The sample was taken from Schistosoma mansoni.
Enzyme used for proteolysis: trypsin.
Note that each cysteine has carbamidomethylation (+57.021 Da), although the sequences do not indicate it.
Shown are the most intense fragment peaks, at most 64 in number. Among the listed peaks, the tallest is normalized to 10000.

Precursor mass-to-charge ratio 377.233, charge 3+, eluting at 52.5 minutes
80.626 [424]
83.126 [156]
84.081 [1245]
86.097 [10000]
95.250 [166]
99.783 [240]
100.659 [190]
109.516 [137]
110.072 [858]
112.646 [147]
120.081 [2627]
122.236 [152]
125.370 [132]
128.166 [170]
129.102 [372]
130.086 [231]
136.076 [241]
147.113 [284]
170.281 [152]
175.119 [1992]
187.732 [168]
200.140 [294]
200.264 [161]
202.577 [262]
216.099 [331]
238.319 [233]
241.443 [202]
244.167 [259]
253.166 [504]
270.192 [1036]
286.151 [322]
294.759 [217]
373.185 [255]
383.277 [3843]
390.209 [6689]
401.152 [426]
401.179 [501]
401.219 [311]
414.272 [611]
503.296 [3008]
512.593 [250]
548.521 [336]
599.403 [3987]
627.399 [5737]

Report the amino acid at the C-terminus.
That is arginine (R).

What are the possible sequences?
{"IRIPFISQR": "98%"}

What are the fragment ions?
immonium L/I 86.097 | immonium F 120.081 | y1 175.119 | SQ internal 216.099 | b2-NH3 253.166 | b2 270.192 | y2-NH3 286.151 | y3-NH3 373.185 | b3 383.277 | y3 390.209 | y4 503.296 | a5 599.403 | b5 627.399

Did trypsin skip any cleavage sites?
Cleavage was missed after R2, for a total of 1.

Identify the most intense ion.
For m/z 86.097, the assignment is immonium L/I: the immonium ion of leucine or isoleucine.

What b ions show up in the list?
b2, b3 and b5.